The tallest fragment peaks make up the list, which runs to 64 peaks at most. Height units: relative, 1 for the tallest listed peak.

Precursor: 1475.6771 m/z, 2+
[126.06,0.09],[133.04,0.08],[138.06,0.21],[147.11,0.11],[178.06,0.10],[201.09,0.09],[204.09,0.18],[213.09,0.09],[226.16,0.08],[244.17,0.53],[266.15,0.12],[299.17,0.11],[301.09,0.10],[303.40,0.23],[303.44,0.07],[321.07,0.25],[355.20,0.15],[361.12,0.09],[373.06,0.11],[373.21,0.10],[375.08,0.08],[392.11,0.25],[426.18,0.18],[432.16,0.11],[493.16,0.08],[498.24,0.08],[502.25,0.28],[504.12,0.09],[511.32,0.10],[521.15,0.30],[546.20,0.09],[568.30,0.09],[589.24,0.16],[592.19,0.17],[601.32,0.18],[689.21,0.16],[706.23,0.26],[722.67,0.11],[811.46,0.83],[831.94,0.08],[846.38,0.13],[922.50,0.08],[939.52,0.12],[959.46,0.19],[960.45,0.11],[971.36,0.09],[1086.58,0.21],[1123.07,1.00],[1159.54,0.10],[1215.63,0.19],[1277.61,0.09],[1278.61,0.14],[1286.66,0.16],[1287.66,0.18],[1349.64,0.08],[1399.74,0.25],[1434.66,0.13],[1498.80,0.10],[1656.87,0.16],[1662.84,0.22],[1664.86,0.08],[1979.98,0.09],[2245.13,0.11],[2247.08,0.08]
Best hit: C(cam)C(cam)AEANPPAC(cam)YGTVLAEFQPLVEEPK [secure, 99%]
PTMs: carbamidomethylation on C1, carbamidomethylation on C2 and carbamidomethylation on C10
Bonds covered: 19 of 25
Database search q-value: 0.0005
Protein: Albumin (Alb, P07724)
Species: Mus musculus
Stretches of unproven order: P7-A9, C10-Y11, G12-T13, P20-L21
Matched peaks:
  1123.07 y20(2+)
  811.46 y7
  244.17 y2
  521.15 b4
  502.25 y4
  706.23 b6
  1399.74 y12
  321.07 b2
  392.11 b3
  1086.58 y9
  1215.63 y10
  426.18 internal PPAC(cam)
  601.32 y5
  1287.66 y11 13C
  592.19 b5
  1286.66 y11
  1656.87 y15
  689.21 b6-17
  589.24 internal PPAC(cam)Y
  355.20 y3-18
  939.52 y8
  266.15 internal PPA
  432.16 internal C(cam)AEA
  147.11 y1
  2245.13 y20
  373.21 y3
  1498.80 y13
  1979.98 y17
  971.36 b9
  568.30 internal PLVEE
  201.09 internal AE
  361.12 internal C(cam)AE
  493.16 a4
  226.16 y2-18
  922.50 y8-17
  133.04 a1

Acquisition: Species in the dataset: Homo sapiens and Mus musculus. The proteins underwent trypsin digestion. Fragmented by HCD.